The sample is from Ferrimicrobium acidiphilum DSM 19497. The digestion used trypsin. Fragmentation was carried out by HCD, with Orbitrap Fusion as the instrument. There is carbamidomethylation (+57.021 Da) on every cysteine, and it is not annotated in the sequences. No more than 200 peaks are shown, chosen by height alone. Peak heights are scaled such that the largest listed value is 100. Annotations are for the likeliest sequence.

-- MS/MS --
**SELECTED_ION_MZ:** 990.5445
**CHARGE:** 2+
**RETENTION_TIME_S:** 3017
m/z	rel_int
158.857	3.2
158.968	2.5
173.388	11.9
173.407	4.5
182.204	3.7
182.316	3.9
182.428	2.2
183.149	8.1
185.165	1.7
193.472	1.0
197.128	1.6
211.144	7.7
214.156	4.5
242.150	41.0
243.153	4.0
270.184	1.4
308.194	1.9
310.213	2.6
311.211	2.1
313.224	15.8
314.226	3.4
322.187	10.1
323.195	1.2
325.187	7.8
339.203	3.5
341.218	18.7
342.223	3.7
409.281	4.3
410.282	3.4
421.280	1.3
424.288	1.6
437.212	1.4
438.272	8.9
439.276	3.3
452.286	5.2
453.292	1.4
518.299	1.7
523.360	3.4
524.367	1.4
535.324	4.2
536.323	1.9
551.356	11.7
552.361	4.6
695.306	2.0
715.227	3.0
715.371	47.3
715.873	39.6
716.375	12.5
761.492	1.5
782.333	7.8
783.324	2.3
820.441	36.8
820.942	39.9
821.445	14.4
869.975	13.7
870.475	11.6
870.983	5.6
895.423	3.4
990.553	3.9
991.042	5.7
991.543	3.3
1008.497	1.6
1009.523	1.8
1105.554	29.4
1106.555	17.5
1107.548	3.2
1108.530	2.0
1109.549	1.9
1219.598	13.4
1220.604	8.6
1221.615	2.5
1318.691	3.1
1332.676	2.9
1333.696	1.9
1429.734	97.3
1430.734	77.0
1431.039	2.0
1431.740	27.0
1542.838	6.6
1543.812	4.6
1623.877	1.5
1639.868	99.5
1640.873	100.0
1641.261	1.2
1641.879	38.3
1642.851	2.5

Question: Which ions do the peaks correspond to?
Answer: 183.149 -> internal PI-CO, 197.128 -> internal VP, 211.144 -> internal PI, 214.156 -> a3, 242.150 -> b3, 243.153 -> b3 13C, 270.184 -> internal GIV, 310.213 -> internal IVP, 313.224 -> a4, 314.226 -> a4 13C, 322.187 -> y2, 325.187 -> internal PLN, 341.218 -> b4, 342.223 -> b4 13C, 421.280 -> internal PIPL, 437.212 -> y3, 438.272 -> b5, 439.276 -> b5 13C, 523.360 -> a6, 524.367 -> a6 13C, 535.324 -> internal PIPLN, 536.323 -> internal PIPLN 13C, 551.356 -> b6, 552.361 -> b6 13C, 695.306 -> y5, 715.371 -> y12 2+, 715.873 -> y12 2+ 13C, 716.375 -> y12 2+ 13C2, 761.492 -> b8, 782.333 -> y6, 820.441 -> y14 2+, 820.942 -> y14 2+ 13C, 821.445 -> y14 2+ 13C2, 869.975 -> y15 2+, 870.475 -> y15 2+ 13C, 870.983 -> y15 2+ 13C2, 895.423 -> y7, 1008.497 -> y8, 1105.554 -> y9, 1106.555 -> y9 13C, 1219.598 -> y10, 1220.604 -> y10 13C, 1221.615 -> y10 13C2, 1332.676 -> y11, 1429.734 -> y12, 1430.734 -> y12 13C, 1431.740 -> y12 13C2, 1639.868 -> y14, 1640.873 -> y14 13C, 1641.879 -> y14 13C2

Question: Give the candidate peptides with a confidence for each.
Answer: AGIVPIPLNPLLSEEDFR, probability 99%

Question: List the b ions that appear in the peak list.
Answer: b3, b4, b5, b6 and b8.

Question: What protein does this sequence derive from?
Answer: Benzoate--CoA ligase (bclA, A0A0D8FXU4), residues 96 to 113.